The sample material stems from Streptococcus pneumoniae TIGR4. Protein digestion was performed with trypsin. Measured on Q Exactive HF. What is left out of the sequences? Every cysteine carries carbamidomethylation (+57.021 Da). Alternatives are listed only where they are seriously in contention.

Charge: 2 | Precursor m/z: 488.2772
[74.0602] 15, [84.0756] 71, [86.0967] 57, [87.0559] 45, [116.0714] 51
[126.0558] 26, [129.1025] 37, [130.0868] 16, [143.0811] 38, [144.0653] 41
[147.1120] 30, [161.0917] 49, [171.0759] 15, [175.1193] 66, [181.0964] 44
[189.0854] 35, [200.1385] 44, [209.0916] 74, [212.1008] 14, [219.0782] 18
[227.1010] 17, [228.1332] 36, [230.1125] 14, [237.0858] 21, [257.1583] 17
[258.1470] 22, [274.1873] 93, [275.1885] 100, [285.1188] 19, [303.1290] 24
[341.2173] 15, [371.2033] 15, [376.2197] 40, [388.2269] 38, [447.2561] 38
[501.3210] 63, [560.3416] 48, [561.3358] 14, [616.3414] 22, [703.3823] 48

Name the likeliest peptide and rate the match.
STNILATQK
Reliability: 99%

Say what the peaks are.
74.0602: T immonium; 86.0967: L/I immonium; 87.0559: N immonium; 129.1025: y(1)-H2O; 130.0868: y(1)-NH3; 147.1120: y(1); 161.0917: a(2); 171.0759: b(2)-H2O; 189.0854: b(2); 257.1583: y(2)-H2O; 258.1470: y(2)-NH3; 285.1188: b(3)-H2O; 303.1290: b(3); 341.2173: internal-NIL; 376.2197: y(3); 447.2561: y(4); 560.3416: y(5)

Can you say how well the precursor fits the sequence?
Against the calculated m/z of 488.2771, the error is +0.2 ppm.

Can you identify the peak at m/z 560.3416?
That peak, m/z 560.3416, is y(5): the last 5 residues (LATQK), charge 1+.